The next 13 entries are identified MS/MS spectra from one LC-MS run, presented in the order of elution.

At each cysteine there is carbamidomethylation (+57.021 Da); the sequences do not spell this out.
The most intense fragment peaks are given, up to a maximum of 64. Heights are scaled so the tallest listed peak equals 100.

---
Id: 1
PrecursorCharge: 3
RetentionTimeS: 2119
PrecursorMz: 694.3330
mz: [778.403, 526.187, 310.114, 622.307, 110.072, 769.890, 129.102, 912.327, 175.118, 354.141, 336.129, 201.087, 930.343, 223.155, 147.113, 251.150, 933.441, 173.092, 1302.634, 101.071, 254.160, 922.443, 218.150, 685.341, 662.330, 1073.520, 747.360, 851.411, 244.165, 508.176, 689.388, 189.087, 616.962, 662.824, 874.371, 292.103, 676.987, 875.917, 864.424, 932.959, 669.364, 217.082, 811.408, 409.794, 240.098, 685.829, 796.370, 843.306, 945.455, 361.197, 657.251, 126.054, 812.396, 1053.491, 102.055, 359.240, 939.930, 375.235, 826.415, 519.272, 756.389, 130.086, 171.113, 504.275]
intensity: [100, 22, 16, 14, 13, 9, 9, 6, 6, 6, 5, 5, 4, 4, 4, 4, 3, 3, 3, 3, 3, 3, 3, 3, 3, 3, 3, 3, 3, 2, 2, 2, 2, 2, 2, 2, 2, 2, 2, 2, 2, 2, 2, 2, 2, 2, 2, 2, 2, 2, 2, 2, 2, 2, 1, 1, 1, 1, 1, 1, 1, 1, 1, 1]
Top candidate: SEHGDPRPCLNEGKEVTR (fairly high)
Modifications: only the fixed ones
Formula: C84H137N29O31S
Calculated monoisotopic mass: 2079.9756 Da
Explained intensity: 66%
Peak labels: 102.06: E immonium | 110.07: H immonium | 175.12: y1 | 189.09: a2 | 217.08: b2 | 254.16: int(PR) | 310.11: int(HGD) | 336.13: b3-18 | 354.14: b3 | 375.24: y3 | 504.28: y4 | 508.18: b5-18 | 526.19: b5 | 622.31: y16^3+ | 689.39: y6 | 769.89: y13-17^2+ | 778.40: y13^2+ | 864.42: y15^2+ | 932.96: y16^2+ | 1302.63: y11

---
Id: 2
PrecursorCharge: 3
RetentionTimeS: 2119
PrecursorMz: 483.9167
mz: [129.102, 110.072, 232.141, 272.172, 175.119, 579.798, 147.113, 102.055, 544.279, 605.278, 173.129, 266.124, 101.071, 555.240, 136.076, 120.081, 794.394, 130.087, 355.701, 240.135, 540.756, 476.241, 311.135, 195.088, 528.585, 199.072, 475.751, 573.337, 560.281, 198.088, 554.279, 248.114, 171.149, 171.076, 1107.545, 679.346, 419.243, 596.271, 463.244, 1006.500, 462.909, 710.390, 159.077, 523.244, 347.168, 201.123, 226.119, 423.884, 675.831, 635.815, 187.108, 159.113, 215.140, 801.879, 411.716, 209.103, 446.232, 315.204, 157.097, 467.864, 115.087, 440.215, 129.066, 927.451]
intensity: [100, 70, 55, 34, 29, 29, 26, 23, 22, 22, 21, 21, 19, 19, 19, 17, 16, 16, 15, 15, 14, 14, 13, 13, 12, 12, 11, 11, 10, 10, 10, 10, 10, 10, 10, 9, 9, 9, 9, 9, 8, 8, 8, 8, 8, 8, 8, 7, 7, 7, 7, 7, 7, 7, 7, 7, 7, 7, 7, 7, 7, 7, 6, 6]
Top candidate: VSGVTSDIQQCKK (fairly high)
Modifications: only the fixed ones
Formula: C59H104N18O22S
Calculated monoisotopic mass: 1448.7293 Da
Explained intensity: 22%
Peak labels: 101.07: Q immonium | 129.10: y1-18 | 130.09: y1-17 | 147.11: y1 | 159.11: a2 | 187.11: b2 | 226.12: b3-18 | 554.28: y9^2+ | 1006.50: y8 | 1107.55: y9

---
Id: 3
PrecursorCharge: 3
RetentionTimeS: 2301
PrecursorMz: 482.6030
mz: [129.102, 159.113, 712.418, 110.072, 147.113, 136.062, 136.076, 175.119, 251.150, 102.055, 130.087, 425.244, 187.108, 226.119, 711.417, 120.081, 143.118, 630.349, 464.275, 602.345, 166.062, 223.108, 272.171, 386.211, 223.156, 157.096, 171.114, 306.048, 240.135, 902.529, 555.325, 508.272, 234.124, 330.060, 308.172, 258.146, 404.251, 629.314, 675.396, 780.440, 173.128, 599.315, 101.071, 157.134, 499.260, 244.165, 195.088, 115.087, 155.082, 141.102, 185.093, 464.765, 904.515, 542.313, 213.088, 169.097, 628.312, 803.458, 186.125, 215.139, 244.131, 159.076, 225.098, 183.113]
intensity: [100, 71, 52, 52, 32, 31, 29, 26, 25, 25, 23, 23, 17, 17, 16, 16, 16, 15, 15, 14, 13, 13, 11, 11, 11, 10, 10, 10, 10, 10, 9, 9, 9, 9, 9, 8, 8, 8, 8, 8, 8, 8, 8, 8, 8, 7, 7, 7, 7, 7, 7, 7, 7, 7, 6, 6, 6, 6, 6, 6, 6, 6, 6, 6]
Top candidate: SVNDKVQSAIKEK (high)
Modifications: none
Formula: C61H108N18O22
Calculated monoisotopic mass: 1444.7886 Da
Explained intensity: 36%
Peak labels: 101.07: Q immonium | 102.06: E immonium | 129.10: y1-18 | 130.09: y1-17 | 147.11: y1 | 159.11: a2 | 169.10: b2-18 | 187.11: b2 | 258.15: y2-18 | 386.21: b7^2+ | 404.25: y3 | 630.35: y11^2+ | 675.40: y6 | 803.46: y7 | 902.53: y8

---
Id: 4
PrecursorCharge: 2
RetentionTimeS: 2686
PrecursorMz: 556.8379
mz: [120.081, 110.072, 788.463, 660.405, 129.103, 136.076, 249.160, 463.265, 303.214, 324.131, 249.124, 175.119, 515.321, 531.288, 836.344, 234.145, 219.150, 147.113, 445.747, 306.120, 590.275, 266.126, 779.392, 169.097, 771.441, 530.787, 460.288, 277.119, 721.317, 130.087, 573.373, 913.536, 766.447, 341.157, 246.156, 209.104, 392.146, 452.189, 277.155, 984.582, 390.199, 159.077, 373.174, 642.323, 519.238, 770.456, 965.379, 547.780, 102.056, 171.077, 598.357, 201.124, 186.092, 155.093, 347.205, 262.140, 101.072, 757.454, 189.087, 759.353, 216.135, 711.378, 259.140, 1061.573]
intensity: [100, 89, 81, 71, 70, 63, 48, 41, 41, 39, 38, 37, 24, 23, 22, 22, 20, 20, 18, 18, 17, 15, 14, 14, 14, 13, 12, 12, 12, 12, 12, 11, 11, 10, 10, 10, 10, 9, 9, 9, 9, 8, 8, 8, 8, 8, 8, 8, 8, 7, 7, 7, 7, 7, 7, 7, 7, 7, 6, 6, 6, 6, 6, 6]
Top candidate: KAGVLEPAISK (fairly high)
Modifications: none
Formula: C50H89N13O15
Calculated monoisotopic mass: 1111.6601 Da
Explained intensity: 20%
Peak labels: 102.06: E immonium | 129.10: y1-18 | 130.09: y1-17 | 147.11: y1 | 216.14: y2-18 | 234.15: y2 | 249.16: y5-18^2+ | 515.32: y5 | 598.36: b6 | 757.45: y7 | 766.45: b8 | 913.54: y9 | 984.58: y10
Probable co-eluting peptide: DAHQSLLATR (2+, m/z 556.30): 175.12: y1 | 324.13: b3 | 347.21: y3 | 452.19: b4 | 460.29: y4 | 573.37: y5 | 660.41: y6 | 788.46: y7

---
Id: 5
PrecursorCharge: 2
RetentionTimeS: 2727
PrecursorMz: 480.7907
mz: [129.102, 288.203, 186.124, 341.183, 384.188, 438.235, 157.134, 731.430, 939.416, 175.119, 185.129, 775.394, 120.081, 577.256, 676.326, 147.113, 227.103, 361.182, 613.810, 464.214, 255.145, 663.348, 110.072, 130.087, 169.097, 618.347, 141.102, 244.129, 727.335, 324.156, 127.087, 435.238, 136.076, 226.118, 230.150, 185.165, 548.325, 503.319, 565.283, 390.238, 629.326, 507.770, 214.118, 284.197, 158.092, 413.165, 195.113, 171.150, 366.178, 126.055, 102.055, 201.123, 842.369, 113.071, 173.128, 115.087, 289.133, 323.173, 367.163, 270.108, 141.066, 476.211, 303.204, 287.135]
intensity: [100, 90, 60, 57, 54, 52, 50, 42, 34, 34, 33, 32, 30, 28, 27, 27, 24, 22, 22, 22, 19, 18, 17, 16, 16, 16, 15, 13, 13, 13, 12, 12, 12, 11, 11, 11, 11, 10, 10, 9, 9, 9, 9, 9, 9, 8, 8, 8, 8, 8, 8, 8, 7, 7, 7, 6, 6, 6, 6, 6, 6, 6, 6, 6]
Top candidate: TKIDISGVK (fairly high)
Modifications: none
Formula: C42H77N11O14
Calculated monoisotopic mass: 959.5651 Da
Explained intensity: 19%
Peak labels: 129.10: y1-18 | 130.09: y1-17 | 147.11: y1 | 230.15: b2 | 303.20: y3 | 390.24: y4 | 503.32: y5 | 618.35: y6 | 731.43: y7

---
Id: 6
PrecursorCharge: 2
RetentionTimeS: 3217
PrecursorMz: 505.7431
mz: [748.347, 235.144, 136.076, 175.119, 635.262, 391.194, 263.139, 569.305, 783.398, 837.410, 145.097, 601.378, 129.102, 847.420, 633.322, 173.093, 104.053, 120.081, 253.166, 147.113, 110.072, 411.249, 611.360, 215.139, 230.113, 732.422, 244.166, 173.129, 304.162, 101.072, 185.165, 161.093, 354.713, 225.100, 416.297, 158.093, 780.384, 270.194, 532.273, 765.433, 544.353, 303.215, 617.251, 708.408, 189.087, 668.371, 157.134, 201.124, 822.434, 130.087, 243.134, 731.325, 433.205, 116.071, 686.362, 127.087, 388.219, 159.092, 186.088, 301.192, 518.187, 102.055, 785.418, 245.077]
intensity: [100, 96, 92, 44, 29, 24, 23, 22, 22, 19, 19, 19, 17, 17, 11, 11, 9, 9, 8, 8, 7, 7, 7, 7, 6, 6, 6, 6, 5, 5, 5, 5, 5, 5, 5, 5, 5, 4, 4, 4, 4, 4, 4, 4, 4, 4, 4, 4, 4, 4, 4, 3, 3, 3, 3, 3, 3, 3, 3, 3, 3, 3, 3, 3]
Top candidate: YVLEDTDR (high)
Modifications: none
Formula: C43H67N11O17
Calculated monoisotopic mass: 1009.4716 Da
Explained intensity: 57%
Peak labels: 102.06: E immonium | 136.08: Y immonium | 158.09: y1-17 | 175.12: y1 | 215.14: int(LE-28) | 235.14: a2 | 243.13: int(LE) | 245.08: int(ED) | 263.14: b2 | 391.19: y3 | 617.25: y5-18 | 635.26: y5 | 731.33: y6-17 | 748.35: y6 | 847.42: y7
Probable co-eluting peptide: IRPSDVDMGQIKR (3+, m/z 505.61): 270.19: b2 | 303.22: y2 | 416.30: y3 | 569.31: b5 | 601.38: y5 | 668.37: b6 | 732.42: y6 | 783.40: b7

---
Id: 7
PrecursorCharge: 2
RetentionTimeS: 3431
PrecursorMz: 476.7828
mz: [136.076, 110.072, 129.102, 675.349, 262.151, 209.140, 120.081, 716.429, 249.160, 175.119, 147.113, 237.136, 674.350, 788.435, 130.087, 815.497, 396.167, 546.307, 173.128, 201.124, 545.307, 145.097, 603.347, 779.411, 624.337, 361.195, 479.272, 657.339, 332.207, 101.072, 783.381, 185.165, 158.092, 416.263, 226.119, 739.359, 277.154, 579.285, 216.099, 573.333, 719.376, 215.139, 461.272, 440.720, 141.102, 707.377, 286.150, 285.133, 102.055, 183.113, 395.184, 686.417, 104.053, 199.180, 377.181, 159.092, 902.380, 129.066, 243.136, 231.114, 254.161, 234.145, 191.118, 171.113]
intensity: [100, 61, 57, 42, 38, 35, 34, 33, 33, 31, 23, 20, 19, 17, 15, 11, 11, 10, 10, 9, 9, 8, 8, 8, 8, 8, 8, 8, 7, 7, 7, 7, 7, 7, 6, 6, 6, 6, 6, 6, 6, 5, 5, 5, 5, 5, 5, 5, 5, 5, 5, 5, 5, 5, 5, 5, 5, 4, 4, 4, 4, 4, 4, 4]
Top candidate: HVLLLDSR (high)
Modifications: none
Formula: C42H73N13O12
Calculated monoisotopic mass: 951.5502 Da
Explained intensity: 30%
Peak labels: 110.07: H immonium | 158.09: y1-17 | 175.12: y1 | 209.14: a2 | 237.14: b2 | 262.15: y2 | 332.21: b3-18 | 377.18: y3 | 603.35: y5 | 716.43: y6 | 815.50: y7

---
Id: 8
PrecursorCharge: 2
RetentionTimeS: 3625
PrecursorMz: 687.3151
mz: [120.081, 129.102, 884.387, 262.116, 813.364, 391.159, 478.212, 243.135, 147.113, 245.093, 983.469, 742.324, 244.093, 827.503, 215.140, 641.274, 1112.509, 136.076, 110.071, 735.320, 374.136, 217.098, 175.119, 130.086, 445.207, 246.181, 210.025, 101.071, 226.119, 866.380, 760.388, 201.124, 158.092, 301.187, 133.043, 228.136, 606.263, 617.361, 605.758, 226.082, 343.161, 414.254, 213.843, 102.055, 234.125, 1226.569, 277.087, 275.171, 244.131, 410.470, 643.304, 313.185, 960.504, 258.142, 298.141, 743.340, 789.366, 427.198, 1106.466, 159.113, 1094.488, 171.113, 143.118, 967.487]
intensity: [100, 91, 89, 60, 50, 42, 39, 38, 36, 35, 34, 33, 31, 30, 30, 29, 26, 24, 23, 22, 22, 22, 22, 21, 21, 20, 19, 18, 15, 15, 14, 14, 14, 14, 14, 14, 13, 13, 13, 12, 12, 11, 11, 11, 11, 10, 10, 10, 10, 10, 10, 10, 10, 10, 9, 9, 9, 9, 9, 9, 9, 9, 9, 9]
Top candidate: FNEVAATYSEDK (high)
Modifications: none
Formula: C60H88N14O23
Calculated monoisotopic mass: 1372.6147 Da
Explained intensity: 61%
Peak labels: 102.06: E immonium | 120.08: F immonium | 129.10: y1-18 | 130.09: y1-17 | 136.08: Y immonium | 143.12: int(VA-28) | 147.11: y1 | 171.11: int(VA) | 226.08: int(NE-18) | 234.13: a2 | 244.09: int(NE) | 244.13: y2-18 | 245.09: b2-17 | 262.12: b2 | 343.16: int(NEV) | 374.14: b3-17 | 391.16: b3 | 478.21: y4 | 641.27: y5 | 742.32: y6 | 813.36: y7 | 866.38: y8-18 | 884.39: y8 | 983.47: y9 | 1094.49: b10-18 | 1112.51: b10 | 1226.57: y11

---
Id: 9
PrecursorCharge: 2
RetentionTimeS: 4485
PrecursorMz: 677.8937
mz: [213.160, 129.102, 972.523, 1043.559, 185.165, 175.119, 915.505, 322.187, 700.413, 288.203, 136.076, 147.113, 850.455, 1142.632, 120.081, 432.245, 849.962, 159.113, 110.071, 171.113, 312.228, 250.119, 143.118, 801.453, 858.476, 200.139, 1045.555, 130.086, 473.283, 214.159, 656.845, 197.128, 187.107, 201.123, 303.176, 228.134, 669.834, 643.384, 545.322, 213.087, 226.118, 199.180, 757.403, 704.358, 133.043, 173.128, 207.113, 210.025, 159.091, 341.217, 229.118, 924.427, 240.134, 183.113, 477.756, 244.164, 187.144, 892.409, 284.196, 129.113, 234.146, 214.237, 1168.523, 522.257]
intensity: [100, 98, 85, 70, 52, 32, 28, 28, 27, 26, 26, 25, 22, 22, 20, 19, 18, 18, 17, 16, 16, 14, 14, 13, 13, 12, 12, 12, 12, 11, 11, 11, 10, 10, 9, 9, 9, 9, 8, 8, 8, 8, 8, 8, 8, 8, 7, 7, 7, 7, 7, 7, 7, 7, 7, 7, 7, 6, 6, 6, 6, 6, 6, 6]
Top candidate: VLVAGGGTGGLAVGAR (high)
Modifications: none
Formula: C58H103N19O18
Calculated monoisotopic mass: 1353.7728 Da
Explained intensity: 48%
Peak labels: 129.11: R immonium | 143.12: int(VA-28) | 171.11: int(VA) | 175.12: y1 | 185.17: a2 | 213.16: b2 | 228.13: int(VAG) | 284.20: int(LVA) | 303.18: y3 | 312.23: b3 | 341.22: int(LVAG) | 473.28: y5 | 477.76: y12-18^2+ | 643.38: y7 | 700.41: y8 | 801.45: y9 | 858.48: y10 | 915.51: y11 | 972.52: y12 | 1043.56: y13 | 1142.63: y14

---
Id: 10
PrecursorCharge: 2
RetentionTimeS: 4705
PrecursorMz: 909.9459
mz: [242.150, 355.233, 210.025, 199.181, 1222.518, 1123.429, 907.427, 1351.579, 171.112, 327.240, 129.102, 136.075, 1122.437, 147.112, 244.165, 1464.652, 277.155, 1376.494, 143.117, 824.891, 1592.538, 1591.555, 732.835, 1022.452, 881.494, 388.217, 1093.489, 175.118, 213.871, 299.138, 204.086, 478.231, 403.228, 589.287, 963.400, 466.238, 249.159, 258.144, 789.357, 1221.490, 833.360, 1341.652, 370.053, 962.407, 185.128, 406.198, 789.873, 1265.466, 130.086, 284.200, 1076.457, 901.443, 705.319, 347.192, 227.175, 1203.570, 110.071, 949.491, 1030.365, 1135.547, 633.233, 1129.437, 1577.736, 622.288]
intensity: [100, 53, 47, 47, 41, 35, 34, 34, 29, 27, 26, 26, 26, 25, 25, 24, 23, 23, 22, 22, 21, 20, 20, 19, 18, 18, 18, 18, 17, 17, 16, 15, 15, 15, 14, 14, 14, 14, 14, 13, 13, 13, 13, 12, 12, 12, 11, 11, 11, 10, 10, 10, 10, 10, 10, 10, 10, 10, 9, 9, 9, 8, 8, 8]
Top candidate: AVALIEEADSRADMAEK (high)
Modifications: none
Formula: C75H127N21O29S
Calculated monoisotopic mass: 1817.8829 Da
Explained intensity: 51%
Peak labels: 129.10: y1-18 | 130.09: y1-17 | 143.12: a2 | 147.11: y1 | 171.11: b2 | 185.13: int(AL) | 199.18: int(LI-28) | 227.18: int(LI) | 242.15: b3 | 258.14: y2-18 | 327.24: a4 | 347.19: y3 | 355.23: b4 | 478.23: y4 | 732.84: y13^2+ | 824.89: y15^2+ | 901.44: p-17^2+ | 907.43: y8 | 1022.45: y9 | 1076.46: y10-17 | 1093.49: y10 | 1222.52: y11 | 1341.65: b13 | 1351.58: y12 | 1464.65: y13 | 1577.74: y14

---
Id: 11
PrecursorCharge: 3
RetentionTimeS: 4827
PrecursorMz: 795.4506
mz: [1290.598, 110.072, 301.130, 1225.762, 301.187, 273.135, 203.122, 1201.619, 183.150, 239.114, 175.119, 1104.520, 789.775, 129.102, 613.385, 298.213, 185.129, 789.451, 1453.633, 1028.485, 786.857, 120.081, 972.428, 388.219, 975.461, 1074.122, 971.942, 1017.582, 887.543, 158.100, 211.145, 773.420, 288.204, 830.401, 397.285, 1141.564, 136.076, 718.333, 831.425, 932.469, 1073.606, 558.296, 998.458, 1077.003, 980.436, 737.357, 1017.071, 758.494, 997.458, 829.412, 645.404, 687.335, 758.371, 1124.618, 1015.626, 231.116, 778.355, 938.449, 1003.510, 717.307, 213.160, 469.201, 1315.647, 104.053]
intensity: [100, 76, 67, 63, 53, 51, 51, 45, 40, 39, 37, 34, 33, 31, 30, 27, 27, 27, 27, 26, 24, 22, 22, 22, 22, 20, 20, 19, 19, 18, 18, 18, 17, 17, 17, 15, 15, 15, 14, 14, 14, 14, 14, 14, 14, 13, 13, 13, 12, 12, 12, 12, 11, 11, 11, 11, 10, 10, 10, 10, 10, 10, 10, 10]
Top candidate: HTIFASNTSSIPIKEIAVATKR (fairly high)
Modifications: none
Formula: C106H178N30O32
Calculated monoisotopic mass: 2383.3223 Da
Explained intensity: 32%
Peak labels: 110.07: H immonium | 120.08: F immonium | 175.12: y1 | 239.11: b2 | 301.19: int(ATK) | 613.39: y11^2+ | 645.40: y6 | 758.49: y7 | 789.45: p-18^3+ | 789.78: p-17^3+ | 1015.63: y9 | 1017.07: y19^2+ | 1028.49: b10-18 | 1073.61: y20^2+ | 1141.56: b11-18 | 1225.76: y11

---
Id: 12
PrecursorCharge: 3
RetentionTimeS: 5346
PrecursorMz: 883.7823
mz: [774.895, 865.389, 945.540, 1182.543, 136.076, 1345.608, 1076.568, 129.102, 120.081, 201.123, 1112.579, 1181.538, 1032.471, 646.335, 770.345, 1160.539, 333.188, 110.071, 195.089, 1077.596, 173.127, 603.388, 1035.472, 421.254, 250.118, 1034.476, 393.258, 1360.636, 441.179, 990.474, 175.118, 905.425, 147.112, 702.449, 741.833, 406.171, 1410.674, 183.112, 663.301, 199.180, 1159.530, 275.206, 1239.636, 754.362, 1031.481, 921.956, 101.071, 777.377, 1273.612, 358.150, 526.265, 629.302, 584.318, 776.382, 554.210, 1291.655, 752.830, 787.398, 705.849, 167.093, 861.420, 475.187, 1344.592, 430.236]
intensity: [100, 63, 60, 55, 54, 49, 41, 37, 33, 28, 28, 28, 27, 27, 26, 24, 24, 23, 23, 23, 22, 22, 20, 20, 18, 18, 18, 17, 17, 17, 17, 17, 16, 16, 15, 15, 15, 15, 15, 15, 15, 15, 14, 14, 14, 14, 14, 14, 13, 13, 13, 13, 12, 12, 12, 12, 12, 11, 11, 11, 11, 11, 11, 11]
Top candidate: VTADAIVHPTGSNFYMGGEVGSAIKK (fairly high)
Modifications: none
Formula: C117H185N31O37S
Calculated monoisotopic mass: 2648.3268 Da
Explained intensity: 35%
Peak labels: 110.07: H immonium | 120.08: F immonium | 129.10: y1-18 | 136.08: Y immonium | 147.11: y1 | 173.13: a2 | 183.11: b2-18 | 201.12: b2 | 275.21: y2 | 406.17: int(GSNF) | 421.25: int(AIVH) | 603.39: y6 | 702.45: y7 | 705.85: b14^2+ | 787.40: b15^2+ | 921.96: y18^2+ | 945.54: y10 | 990.47: y19^2+ | 1076.57: y11 | 1239.64: y12 | 1410.67: b14

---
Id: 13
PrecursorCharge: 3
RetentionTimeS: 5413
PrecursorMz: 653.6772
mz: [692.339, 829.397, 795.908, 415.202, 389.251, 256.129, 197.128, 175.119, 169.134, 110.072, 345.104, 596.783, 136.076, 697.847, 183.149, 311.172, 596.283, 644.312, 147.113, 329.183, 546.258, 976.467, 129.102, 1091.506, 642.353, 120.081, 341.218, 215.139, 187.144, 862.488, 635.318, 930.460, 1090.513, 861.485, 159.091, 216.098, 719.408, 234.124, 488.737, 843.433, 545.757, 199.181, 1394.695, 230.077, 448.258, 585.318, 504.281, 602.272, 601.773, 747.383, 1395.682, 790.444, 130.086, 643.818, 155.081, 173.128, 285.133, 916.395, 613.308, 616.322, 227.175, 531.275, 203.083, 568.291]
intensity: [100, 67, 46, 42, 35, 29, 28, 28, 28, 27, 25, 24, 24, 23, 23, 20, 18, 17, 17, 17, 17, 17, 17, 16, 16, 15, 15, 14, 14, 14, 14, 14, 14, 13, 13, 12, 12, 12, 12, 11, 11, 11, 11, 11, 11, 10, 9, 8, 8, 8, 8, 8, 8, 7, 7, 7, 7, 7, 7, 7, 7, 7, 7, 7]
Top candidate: TGPLPVYGGDDRIGALTEK (fairly high)
Modifications: none
Formula: C86H139N23O29
Calculated monoisotopic mass: 1958.0109 Da
Explained intensity: 18%
Peak labels: 129.10: y1-18 | 130.09: y1-17 | 136.08: Y immonium | 147.11: y1 | 256.13: b3 | 448.26: b5-18 | 616.32: y12^2+ | 697.85: y13^2+ | 747.38: y14^2+ | 795.91: y15^2+ | 1394.70: y13

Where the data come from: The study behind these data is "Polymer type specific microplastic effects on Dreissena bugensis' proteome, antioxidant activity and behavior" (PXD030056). This sample is of Dreissena rostriformis bugensis origin. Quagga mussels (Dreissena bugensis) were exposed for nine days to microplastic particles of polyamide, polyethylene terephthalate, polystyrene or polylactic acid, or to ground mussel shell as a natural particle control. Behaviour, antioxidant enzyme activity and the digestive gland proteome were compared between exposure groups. Experimental condition: material: digestive gland. Proteolysis was carried out with trypsin. Instrument = Q Exactive HF-X.